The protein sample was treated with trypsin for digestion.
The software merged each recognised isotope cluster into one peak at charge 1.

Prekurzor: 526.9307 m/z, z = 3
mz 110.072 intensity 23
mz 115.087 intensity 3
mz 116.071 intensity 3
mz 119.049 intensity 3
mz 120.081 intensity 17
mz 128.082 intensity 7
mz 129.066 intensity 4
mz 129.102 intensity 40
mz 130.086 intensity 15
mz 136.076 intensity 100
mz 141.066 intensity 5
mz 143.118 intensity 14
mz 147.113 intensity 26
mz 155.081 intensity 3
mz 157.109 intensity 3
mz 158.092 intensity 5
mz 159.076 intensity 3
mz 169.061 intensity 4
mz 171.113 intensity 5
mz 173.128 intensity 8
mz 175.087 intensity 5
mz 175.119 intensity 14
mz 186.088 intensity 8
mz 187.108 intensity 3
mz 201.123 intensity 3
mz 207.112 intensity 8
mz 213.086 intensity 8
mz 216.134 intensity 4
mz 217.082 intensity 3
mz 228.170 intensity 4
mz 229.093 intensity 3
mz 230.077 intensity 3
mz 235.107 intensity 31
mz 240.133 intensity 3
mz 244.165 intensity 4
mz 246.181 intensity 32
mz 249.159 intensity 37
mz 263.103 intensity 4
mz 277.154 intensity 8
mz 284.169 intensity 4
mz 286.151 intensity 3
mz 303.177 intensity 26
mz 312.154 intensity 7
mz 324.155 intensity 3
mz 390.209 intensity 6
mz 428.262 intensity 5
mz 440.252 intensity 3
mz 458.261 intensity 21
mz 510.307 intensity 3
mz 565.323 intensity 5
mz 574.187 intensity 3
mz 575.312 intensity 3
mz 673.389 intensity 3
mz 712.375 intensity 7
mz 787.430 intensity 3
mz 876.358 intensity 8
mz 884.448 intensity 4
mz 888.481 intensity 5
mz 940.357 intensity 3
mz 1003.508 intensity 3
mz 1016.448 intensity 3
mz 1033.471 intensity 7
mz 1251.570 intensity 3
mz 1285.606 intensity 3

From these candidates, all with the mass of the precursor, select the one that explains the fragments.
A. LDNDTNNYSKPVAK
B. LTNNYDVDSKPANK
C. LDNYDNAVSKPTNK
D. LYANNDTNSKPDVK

Pick D, LYANNDTNSKPDVK. Match counts for b and y ions: 1 for A, 1 for B, 1 for C and 8 for D.

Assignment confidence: 99%
Fragment assignments:
  129.102 y(1)-H2O
  130.086 y(1)-NH3
  136.076 immonium Y
  147.113 y(1)
  158.092 AN-CO internal
  186.088 AN internal
  207.112 YA-CO internal
  213.086 PD internal
  216.134 SK internal
  217.082 DT internal
  228.170 y(2)-H2O
  229.093 NN internal
  230.077 ND internal
  235.107 YA internal
  246.181 y(2)
  249.159 a(2)
  277.154 b(2)
  312.154 PDV internal
  440.252 y(4)-H2O
  458.261 y(4)
  673.389 y(6)
  787.430 y(7)
  888.481 y(8)
  1003.508 y(9)
  1285.606 y(12)-NH3